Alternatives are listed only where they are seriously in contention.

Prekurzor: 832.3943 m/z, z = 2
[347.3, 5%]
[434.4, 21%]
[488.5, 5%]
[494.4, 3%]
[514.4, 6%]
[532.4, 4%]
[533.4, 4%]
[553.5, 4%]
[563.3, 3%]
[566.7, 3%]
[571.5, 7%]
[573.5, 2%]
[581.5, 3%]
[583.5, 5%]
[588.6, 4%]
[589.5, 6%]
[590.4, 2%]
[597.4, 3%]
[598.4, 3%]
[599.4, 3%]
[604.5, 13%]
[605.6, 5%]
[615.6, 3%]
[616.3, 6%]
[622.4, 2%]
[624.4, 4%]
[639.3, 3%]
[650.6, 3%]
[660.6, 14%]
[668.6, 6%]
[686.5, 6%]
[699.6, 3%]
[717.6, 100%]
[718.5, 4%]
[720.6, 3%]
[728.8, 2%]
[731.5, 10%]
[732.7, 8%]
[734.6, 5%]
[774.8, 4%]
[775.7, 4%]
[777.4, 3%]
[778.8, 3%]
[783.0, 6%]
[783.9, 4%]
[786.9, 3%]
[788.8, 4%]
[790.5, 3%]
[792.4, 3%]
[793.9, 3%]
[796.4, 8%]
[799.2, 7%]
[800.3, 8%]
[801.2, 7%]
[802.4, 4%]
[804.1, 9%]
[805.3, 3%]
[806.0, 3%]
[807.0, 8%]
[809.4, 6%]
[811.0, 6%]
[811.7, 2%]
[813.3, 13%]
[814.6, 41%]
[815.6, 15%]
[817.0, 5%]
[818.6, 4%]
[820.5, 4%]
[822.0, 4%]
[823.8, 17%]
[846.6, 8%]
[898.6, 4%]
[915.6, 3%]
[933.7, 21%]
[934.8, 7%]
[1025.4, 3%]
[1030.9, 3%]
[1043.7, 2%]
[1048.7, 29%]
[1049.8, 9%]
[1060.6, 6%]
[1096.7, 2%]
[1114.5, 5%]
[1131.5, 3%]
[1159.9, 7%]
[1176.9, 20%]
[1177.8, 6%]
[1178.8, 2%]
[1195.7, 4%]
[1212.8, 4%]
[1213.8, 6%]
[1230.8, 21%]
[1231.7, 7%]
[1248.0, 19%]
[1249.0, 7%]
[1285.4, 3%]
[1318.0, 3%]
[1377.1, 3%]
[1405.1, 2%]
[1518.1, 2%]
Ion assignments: y4 434.4 | y6 604.5 | y8 846.6 | y9 933.7 | y10 1048.7 | y11 1176.9 | y12 1248.0 | b5 488.5 | b6 616.3 | b7 731.5 | b8 818.6 | b10 1060.6 | b11 1131.5 | b6-NH3 599.4 | b10-NH3 1043.7 | b11-NH3 1114.5 | a8 790.5 | b12 or y12-NH3 1230.8 | prec-H2O++ 823.8 | y6 isotope 605.6 | y9 isotope 934.8 | y10 isotope 1049.8 | y11 isotope 1177.8 | y12 isotope 1249.0
Proposed sequence: TGEEAQDSNQAVSSLK [99%]
Chemical formula: C66H110N20O30; Monoisotopic mass: 1662.7697 Da; Share of listed intensity explained: 34%; Bonds covered: 8 of 15; Observed mass: 1662.774 Da; Order not shown by the fragments: T1-E4, N9-Q10, S13-K16

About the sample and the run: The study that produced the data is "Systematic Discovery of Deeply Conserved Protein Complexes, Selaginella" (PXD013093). The sample under study is from Selaginella moellendorffii. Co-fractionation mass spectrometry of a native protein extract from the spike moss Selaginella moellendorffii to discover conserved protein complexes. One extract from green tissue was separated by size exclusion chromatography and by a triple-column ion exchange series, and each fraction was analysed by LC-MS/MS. Experimental condition: run type: fraction series; material: green tissue; extract: native protein extract, size exclusion chromatography; fraction: SEC fraction 06. Digestion: trypsin. The instrument in this experiment was Orbitrap Fusion Lumos. Fragment masses are of low resolution, good to about 0.5 m/z.